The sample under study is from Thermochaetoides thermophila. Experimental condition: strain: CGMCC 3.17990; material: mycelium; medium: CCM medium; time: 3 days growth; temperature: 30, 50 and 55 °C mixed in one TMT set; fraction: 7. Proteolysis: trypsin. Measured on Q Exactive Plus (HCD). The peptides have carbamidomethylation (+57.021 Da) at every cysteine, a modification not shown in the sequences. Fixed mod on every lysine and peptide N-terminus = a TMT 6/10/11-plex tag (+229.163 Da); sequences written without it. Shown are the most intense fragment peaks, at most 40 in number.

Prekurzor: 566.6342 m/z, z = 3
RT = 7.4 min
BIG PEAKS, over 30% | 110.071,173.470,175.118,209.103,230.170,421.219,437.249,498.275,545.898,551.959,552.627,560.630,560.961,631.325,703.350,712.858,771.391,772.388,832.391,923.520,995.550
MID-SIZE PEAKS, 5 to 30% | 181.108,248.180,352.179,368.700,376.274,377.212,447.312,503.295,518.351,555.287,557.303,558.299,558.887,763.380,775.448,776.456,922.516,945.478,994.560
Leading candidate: RTHELEHEYVR, probability 0.99
Precursor mass error: -2.4 ppm
Bonds covered: 6 of 10
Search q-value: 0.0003
Organism: Chaetomium thermophilum
Order not fixed by the main ion series: R1-E4, H7-E8
Peak annotations:
631.325 b8^2
560.961 parent-NH3^3
175.118 y1
110.071 immonium H
703.350 y5
498.275 b6^2
712.858 b9^2
995.550 b6
560.630 parent-H2O^3
832.391 y6
437.249 y3
230.170 tag ion
368.700 b4-NH3^2
377.212 b4^2
945.478 y7
352.179 y5^2